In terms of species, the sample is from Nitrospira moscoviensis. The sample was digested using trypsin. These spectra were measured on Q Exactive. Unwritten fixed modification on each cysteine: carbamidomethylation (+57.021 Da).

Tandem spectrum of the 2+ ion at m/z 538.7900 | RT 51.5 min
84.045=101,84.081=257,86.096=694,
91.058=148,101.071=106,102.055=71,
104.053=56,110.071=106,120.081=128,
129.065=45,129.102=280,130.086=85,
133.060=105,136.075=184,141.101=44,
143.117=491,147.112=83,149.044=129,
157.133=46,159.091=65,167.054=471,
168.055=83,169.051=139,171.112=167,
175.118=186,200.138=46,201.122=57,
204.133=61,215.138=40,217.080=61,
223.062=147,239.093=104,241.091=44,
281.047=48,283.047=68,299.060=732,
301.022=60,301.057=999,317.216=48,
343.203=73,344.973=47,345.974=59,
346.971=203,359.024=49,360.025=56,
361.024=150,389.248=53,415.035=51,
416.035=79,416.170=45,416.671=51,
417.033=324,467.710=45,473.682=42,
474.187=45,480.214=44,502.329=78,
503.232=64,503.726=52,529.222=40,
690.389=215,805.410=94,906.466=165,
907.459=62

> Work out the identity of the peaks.
175.118: y1 +R
389.248: y3 +TL
502.329: y4 +I
690.389: y6 +GM
906.466: y8 +TD
171.112: b2 +AV
143.117: a2
86.096: immonium L/I
104.053: immonium M

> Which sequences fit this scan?
AVTDGMITLR
Estimated probability: 99%

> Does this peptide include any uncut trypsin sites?
Missed cleavages: none.

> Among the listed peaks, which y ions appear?
y1, y3, y4, y6 and y8.

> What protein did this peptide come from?
General secretion pathway protein E (gspE, A0A0K2GFM8), residues 539 to 548.

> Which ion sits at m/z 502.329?
Ion y4 is the peak at m/z 502.329: the last 4 residues (ITLR), charge 1+.